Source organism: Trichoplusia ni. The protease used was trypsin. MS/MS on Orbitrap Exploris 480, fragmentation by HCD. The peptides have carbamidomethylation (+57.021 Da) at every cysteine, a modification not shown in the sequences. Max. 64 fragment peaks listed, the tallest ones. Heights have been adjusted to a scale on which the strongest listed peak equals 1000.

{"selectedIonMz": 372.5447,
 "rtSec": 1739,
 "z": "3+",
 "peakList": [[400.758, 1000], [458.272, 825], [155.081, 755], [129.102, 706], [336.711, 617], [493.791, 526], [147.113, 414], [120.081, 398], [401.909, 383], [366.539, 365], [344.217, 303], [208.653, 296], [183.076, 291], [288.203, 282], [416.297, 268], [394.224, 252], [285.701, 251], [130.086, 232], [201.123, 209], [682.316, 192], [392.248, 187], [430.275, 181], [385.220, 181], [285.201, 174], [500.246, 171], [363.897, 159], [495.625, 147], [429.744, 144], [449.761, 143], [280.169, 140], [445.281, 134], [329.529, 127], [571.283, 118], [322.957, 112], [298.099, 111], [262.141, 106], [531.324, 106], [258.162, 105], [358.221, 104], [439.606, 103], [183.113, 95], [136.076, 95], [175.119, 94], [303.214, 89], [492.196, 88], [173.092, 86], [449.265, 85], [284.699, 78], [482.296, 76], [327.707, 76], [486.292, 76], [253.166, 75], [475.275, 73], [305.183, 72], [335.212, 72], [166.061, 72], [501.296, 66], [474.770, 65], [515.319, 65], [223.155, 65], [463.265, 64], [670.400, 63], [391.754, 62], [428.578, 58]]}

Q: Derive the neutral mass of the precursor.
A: 1114.612 Da, from (m/z − 1.00728) × 3.

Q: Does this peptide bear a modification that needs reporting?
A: The answer is no.

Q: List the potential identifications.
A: EADIRDLRK
Conf.: confident, 99%

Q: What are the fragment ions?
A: 129.102 -> y1-18, 130.086 -> y1-17, 147.113 -> y1, 173.092 -> a2, 183.076 -> b2-18, 208.653 -> y3^2+, 285.201 -> y2-18, 298.099 -> b3-18, 303.214 -> y2, 329.529 -> y8^3+, 335.212 -> y5-18^2+, 344.217 -> y5^2+, 366.539 -> p-18^3+, 385.220 -> DIR internal, 391.754 -> y6-18^2+, 392.248 -> y6-17^2+, 400.758 -> y6^2+, 416.297 -> y3, 449.265 -> y7-18^2+, 449.761 -> y7-17^2+, 458.272 -> y7^2+, 493.791 -> y8^2+, 500.246 -> DIRD internal, 531.324 -> y4, 670.400 -> y5-17, 682.316 -> b6-18